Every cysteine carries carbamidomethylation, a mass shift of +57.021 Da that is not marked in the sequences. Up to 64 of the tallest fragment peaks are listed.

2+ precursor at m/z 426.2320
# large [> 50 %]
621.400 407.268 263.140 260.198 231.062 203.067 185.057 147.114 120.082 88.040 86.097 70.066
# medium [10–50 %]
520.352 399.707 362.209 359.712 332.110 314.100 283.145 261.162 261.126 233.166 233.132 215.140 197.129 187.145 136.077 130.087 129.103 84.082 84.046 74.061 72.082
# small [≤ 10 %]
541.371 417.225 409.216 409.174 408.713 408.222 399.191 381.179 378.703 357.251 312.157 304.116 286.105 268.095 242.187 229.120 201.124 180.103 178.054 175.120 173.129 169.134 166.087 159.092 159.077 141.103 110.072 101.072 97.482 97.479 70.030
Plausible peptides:
  DDTIFIK, weak, 50%
  DDTLFLK, weak, 50%
The I/L forms fit the peaks equally well.
Neutral mass: 850.449 Da
Fragment assignments under the best match: 74.061 immonium T, 84.082 immonium K-NH3, 86.097 immonium L/I, 88.040 a1, 120.082 immonium F, 129.103 y1-H2O, 130.087 y1-NH3, 147.114 y1, 187.145 int(TI-CO), 197.129 int(TI-H2O), 203.067 a2, 215.140 int(TI), 231.062 b2, 233.166 int(IF-CO), 242.187 y2-H2O, 260.198 y2, 261.162 int(IF), 304.116 a3, 314.100 b3-H2O, 332.110 b3, 359.712 y6-H2O^2+, 362.209 int(TIF), 407.268 y3, 417.225 parent-H2O^2+, 520.352 y4, 621.400 y5

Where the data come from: The sample: organism: Montipora capitata; material: skeletal matrix; treatment: non-bleached. Protein digestion was performed with trypsin. How were the spectra acquired? On Q Exactive, using HCD.